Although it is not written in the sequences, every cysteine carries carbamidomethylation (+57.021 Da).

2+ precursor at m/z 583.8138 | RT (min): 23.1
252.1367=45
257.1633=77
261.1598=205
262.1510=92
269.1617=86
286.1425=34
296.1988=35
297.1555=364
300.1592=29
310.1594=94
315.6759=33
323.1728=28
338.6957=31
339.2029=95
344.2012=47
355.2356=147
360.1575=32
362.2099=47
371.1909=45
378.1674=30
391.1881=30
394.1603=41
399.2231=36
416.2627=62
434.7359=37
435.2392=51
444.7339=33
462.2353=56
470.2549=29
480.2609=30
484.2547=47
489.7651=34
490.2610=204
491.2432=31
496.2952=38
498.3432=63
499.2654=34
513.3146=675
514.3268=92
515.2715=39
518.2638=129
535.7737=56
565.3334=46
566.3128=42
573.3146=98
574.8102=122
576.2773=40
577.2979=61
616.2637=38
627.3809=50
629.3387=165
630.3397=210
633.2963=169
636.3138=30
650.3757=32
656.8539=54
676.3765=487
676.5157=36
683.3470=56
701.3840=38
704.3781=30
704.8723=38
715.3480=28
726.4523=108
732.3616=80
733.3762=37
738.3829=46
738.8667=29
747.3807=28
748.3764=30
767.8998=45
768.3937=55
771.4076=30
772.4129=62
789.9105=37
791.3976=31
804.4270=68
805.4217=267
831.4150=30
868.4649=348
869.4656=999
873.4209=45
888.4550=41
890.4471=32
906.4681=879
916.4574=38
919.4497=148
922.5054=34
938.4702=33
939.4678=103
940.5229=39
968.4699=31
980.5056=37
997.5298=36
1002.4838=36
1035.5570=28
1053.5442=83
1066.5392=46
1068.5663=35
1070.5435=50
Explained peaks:
m/z 416.2627: y4
m/z 513.3146: y5
m/z 257.1633: y5++
m/z 676.3765: y6
m/z 338.6957: y6++
m/z 805.4217: y7
m/z 906.4681: y8
m/z 1053.5442: y9
m/z 261.1598: b2
m/z 362.2099: b3
m/z 491.2432: b4
m/z 496.2952: y5-NH3
m/z 888.4550: y8-H2O
m/z 444.7339: y8-H2O++
m/z 518.2638: y9-H2O++
m/z 344.2012: b3-H2O
m/z 636.3138: b5-H2O
m/z 574.8102: p-H2O++
m/z 339.2029: internal PGLA
m/z 360.1575: internal FTE-H2O
m/z 378.1674: internal FTE
m/z 394.1603: internal TEY
Candidate peptides:
1) LFTEYPGLAR (confidence 99%)
Modified residues: none
Chemical formula: C55H83N13O15
Mass error: -0.1 ppm
Share of listed intensity explained: 37%
Backbone bonds with an ion: 6 of 9
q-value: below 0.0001
Protein's organism: Myxococcus xanthus
Measured neutral mass: 1165.613 Da
Residues the ladder does not order: G7-R10

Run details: Source organism: Myxococcus xanthus. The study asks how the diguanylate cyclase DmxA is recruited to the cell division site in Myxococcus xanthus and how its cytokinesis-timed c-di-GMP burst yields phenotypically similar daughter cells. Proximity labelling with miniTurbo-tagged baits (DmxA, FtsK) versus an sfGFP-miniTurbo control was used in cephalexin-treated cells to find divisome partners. Conditions of this sample: material: cells; treatment: biotin 100 µM and cephalexin 35 µg/ml; time: 4 h; medium: 1% CTT liquid medium; extract: streptavidin enrichment of biotinylated proteins, on-bead tryptic digest. Digested with trypsin. Instrument = Orbitrap Exploris 480; fragmentation = HCD.